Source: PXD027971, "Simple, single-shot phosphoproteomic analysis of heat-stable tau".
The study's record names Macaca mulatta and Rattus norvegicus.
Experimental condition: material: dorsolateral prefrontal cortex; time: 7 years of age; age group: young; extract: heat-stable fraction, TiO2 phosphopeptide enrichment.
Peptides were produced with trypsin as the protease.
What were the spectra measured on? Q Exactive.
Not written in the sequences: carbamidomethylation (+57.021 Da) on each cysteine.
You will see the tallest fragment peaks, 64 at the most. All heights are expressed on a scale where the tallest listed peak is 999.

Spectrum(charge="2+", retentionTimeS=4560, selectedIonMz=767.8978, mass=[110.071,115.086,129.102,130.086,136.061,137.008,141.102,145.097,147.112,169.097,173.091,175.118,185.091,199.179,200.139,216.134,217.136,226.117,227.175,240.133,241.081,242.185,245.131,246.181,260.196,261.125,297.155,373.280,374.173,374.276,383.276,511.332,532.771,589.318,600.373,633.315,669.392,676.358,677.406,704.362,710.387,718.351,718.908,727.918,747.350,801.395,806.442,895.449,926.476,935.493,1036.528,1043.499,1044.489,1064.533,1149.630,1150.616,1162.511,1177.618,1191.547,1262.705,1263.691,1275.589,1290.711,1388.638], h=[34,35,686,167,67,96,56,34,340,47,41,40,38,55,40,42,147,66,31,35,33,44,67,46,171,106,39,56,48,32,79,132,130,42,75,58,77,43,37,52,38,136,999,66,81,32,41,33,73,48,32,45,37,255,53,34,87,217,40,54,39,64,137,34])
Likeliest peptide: IIRQPS[Phospho]EEEIIK, confident
Modified residues: phosphorylation on S6
Chemical formula: C64H112N17O24P
Error: +0.4 ppm
Matched intensity: 64%
Bond coverage: 6 of 11
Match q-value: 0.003
Precursor neutral mass: 1533.781 Da
Stretches of unproven order: P5-E9
Marked peaks:
- 129.102: y1-H2O
- 130.086: y1-NH3
- 147.112: y1
- 199.179: a2
- 226.117: int QP
- 227.175: b2
- 242.185: y2-H2O
- 260.196: y2
- 373.280: y3
- 383.276: b3
- 511.332: b4
- 532.771: b9-H3PO4++
- 589.318: b10-H3PO4++
- 677.406: b6-H3PO4
- 718.908: prec-H3PO4++
- 806.442: b7-H3PO4
- 926.476: y8-H3PO4
- 935.493: b8-H3PO4
- 1064.533: b9-H3PO4
- 1162.511: b9
- 1177.618: b10-H3PO4
- 1275.589: b10
- 1290.711: b11-H3PO4